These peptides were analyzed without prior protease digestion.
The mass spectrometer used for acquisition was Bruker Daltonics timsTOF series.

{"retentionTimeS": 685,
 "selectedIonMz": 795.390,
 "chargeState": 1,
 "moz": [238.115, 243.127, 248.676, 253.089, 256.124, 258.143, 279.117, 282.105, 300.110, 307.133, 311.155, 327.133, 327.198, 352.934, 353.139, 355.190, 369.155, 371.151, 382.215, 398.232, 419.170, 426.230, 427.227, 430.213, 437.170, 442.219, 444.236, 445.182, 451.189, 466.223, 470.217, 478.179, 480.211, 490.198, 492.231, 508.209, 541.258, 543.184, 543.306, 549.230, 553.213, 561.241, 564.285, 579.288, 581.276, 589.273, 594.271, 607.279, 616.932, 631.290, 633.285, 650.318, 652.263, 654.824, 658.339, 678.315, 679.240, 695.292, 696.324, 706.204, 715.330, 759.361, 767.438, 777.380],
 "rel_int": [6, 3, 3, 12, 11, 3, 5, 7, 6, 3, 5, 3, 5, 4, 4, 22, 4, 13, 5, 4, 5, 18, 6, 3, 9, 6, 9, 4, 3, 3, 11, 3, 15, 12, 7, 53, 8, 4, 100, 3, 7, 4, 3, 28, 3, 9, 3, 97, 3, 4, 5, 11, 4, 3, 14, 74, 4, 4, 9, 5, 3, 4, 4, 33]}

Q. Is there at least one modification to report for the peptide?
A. Negative.

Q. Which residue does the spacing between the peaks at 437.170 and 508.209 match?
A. For a gap of 71.039, the match is alanine (A), with residue mass 71.037.

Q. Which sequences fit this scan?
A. HDPSAVAV (prob. 99%)

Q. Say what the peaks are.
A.
  543.306 y6
  658.339 y7
  253.089 b2
  437.170 b4
  508.209 b5
  607.279 b6
  678.315 b7
  419.170 b4-H2O
  490.198 b5-H2O
  589.273 b6-H2O
  480.211 a5
  579.288 a6
  650.318 a7
  777.380 prec-H2O
  238.115 int. PSA-H2O
  256.124 int. PSA
  258.143 int. SAV
  282.105 int. DPS-H2O
  300.110 int. DPS
  355.190 int. PSAV
  371.151 int. DPSA
  426.230 int. PSAVA
  427.227 int. PSAVA M+1

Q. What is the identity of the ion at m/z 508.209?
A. m/z 508.209 is due to b5, that is, the first 5 residues (HDPSA), charge 1+.

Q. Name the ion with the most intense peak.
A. mz=543.306; ion=y6; description=the last 6 residues (PSAVAV), charge 1+